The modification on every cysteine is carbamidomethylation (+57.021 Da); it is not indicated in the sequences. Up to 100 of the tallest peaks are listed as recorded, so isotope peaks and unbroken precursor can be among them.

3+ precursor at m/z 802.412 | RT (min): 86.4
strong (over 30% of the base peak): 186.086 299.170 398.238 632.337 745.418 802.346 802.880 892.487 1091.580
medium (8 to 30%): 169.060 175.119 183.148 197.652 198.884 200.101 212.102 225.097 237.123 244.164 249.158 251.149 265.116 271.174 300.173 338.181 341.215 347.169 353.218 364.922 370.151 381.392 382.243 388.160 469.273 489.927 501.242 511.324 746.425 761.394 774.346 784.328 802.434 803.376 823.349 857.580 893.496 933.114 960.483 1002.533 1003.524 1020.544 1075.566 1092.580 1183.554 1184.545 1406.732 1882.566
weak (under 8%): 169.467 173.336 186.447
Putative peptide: ANIVIGDNTTDSIAQFIYSHLI 99%
Modified residues: none; Elemental formula: C108H169N27O35; Explained intensity: 63%; Bond coverage: 12 of 21; Precursor neutral mass: 2404.214 Da; Order taken from the database: A1-N2, G6-T10, D11-I13, H20-I22
Fragment annotation: 169.060 (b_2-NH3); 186.086 (b_2); 200.101 (int AQ); 225.097 (int SH); 251.149 (int HL); 271.174 (a_3); 299.170 (b_3); 300.173 (b_3+i); 338.181 (int SHL); 347.169 (int AQF); 370.151 (int YSH-H2O); 382.243 (y_3); 388.160 (int YSH); 398.238 (b_4); 469.273 (y_4); 501.242 (int IYSH); 511.324 (b_5); 632.337 (y_5); 745.418 (y_6); 746.425 (y_6+i); 892.487 (y_7); 893.496 (y_7+i); 1002.533 (y_8-H2O); 1003.524 (y_8-NH3); 1020.544 (y_8); 1091.580 (y_9); 1092.580 (y_9+i); 1183.554 (b_12-H2O); 1184.545 (b_12-NH3); 1406.732 (y_12)

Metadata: The digestion used trypsin. Instrument: Orbitrap Fusion Lumos, HCD.